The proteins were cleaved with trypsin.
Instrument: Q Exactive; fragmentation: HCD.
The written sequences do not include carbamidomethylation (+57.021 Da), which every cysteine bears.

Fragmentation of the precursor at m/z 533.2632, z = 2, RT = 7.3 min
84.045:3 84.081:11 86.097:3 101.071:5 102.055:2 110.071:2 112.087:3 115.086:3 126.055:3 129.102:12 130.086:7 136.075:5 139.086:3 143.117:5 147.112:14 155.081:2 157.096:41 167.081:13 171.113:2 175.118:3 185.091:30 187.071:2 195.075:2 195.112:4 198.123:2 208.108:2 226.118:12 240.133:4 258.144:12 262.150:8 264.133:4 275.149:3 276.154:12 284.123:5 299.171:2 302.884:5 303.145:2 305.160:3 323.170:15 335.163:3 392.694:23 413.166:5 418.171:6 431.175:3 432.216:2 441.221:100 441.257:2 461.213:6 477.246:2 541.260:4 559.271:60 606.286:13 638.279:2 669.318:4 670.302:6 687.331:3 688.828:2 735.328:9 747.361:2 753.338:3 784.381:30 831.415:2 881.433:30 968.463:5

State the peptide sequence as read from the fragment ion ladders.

The precursor at m/z 533.2632, charge 2+, has a neutral mass of 1064.512 Da.

y ions, from the C-terminus, starting at water plus a proton (19.018):
y1 147.112: +128.094 = K
y2 276.154: +129.042 = E
y 559.271: +283.117 = possibly P + W (order not shown)
y 687.331: +128.060 = Q
y 784.381: +97.050 = P
y 881.433: +97.052 = P
y 968.463: +87.030 = S
Gap between the last y ion and the whole peptide (MH+): 97.06 = P

So far the sequence reads PSPPQ[gap 283.117]EK, with masses in place of the unread parts.

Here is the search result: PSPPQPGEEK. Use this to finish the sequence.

283.117 = PGE (calculated 283.117)
The whole peptide comes to 1064.514 Da, against 1064.512 measured.

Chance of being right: 99%
Assignments:
- y1, 147.112
- y2, 276.154
- y5, 559.271
- y6, 687.331
- y7, 784.381
- y7²⁺, 392.694
- y8, 881.433
- y8²⁺, 441.221
- y9, 968.463
- b2, 185.091
- y1-H2O, 129.102
- y1-NH3, 130.086
- y2-H2O, 258.144
- y5-H2O, 541.260
- y6-H2O, 669.318
- y6-NH3, 670.302
- y6-H2O²⁺, 335.163
- y8-H2O²⁺, 432.216
- b2-H2O, 167.081
- b3-H2O, 264.133
- a2, 157.096
- int PG, 155.081
- int GE, 187.071
- int PP, 195.112
- int PQ-CO, 198.123
- int PQ, 226.118
- int PGE, 284.123
- int PPQ, 323.170
- int PGEE, 413.166
- int PPQPG, 477.246
- int PPQPGE, 606.286
- int PQPGEE, 638.279
- imm. E-H2O, 84.045
- imm. K-NH3, 84.081
- imm. Q, 101.071
- imm. E, 102.055